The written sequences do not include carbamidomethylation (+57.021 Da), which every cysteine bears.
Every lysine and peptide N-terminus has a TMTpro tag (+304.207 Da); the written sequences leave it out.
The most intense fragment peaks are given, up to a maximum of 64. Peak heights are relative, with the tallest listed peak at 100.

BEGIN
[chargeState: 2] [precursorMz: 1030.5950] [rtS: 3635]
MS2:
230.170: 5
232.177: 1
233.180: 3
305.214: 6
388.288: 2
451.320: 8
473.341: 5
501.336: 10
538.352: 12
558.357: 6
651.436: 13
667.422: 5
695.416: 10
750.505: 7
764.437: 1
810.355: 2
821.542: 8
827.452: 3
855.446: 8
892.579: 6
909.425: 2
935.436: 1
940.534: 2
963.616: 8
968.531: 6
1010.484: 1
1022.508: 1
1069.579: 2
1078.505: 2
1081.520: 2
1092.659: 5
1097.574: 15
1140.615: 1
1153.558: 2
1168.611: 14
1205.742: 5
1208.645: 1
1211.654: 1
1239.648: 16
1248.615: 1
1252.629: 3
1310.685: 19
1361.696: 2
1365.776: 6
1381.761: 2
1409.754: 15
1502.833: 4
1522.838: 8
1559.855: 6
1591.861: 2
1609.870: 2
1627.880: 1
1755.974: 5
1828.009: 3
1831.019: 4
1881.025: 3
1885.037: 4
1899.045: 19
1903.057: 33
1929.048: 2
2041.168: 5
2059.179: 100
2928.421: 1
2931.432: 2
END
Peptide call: PVGHCLEAAAVLSK
Probability correct: 0.99
PTMs: only the fixed ones | Formula: C79[13C]14H156N20[15N]4O25S | Share of listed intensity explained: 54% | Bonds covered: 12 of 13 | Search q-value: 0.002 | Protein match: Pyruvate dehydrogenase E1 component subunit beta, mitochondrial (Pdhb, P49432) | Protein positions: 245-258 | Neutral mass: 2059.175 Da | Residues the ladder does not order: P1-V2
Identified fragments:
- 305.214: whole tag
- 451.320: y1
- 473.341: a2
- 501.336: b2
- 538.352: y2
- 558.357: b3
- 651.436: y3
- 667.422: a4
- 695.416: b4
- 750.505: y4
- 821.542: y5
- 827.452: a5
- 855.446: b5
- 892.579: y6
- 940.534: a6
- 963.616: y7
- 968.531: b6
- 1069.579: a7
- 1092.659: y8
- 1097.574: b7
- 1140.615: a8
- 1168.611: b8
- 1205.742: y9
- 1211.654: a9
- 1239.648: b9
- 1310.685: b10
- 1365.776: y10
- 1381.761: a11
- 1409.754: b11
- 1502.833: y11
- 1522.838: b12
- 1559.855: y12
- 1591.861: b13-H2O
- 1609.870: b13

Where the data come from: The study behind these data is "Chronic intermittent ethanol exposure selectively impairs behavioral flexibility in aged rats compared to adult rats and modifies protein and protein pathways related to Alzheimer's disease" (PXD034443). This one is from Rattus norvegicus. Proteolytic enzyme: trypsin. What were the spectra measured on? Q Exactive HF.